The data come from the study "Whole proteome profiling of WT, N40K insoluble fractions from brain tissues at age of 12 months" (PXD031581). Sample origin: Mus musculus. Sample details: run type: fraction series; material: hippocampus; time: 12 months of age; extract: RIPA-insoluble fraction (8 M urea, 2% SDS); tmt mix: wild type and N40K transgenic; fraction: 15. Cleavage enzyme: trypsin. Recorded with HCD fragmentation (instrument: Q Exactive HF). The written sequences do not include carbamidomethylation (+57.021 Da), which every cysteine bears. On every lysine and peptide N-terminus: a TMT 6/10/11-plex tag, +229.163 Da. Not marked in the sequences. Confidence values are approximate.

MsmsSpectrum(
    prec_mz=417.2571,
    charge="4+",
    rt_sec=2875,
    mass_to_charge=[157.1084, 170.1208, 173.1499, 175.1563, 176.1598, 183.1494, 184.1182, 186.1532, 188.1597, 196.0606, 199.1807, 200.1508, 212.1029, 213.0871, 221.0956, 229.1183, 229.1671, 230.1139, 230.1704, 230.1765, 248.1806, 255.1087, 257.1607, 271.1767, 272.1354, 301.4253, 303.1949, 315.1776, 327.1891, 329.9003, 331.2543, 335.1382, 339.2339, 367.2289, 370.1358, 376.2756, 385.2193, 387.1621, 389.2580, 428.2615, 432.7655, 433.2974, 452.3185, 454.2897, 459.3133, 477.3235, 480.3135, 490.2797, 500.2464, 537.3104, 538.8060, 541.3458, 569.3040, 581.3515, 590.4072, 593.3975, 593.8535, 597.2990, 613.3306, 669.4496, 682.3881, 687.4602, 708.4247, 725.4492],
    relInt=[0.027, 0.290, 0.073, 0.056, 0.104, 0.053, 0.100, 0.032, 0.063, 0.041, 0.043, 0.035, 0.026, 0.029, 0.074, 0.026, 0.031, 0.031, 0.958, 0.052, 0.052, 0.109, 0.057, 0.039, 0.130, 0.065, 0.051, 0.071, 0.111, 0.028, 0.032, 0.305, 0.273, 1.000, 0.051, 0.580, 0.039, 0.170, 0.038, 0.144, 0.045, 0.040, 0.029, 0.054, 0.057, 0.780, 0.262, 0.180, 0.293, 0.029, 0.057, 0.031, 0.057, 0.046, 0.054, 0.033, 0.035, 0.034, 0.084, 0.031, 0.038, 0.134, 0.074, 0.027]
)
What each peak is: 184.1182 (b1^2) | 213.0871 (internal DP) | 229.1183 (internal LD) | 230.1704 (cleaved tag) | 272.1354 (internal DR) | 327.1891 (b6^3) | 339.2339 (a1) | 367.2289 (b1) | 376.2756 (y1) | 385.2193 (internal LDR) | 387.1621 (internal DRD) | 432.7655 (b5^2) | 452.3185 (a2) | 459.3133 (y2-18) | 477.3235 (y2) | 480.3135 (b2) | 490.2797 (b6^2) | 500.2464 (internal LDRD) | 537.3104 (y7^2) | 538.8060 (b7^2) | 590.4072 (y3) | 593.3975 (b3) | 593.8535 (y8^2) | 669.4496 (y4-18) | 687.4602 (y4) | 708.4247 (b4)
Proposed peptide: HLLDRDPLTK
Reliability: confident
Modified residues: only the fixed ones | Molecular formula: C69[13C]8H130N18[15N]2O20 | Monoisotopic mass: 1664.9979 Da | Mass error: +0.8 ppm | Bonds covered: 9 of 9 | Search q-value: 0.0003 | Organism: Mus musculus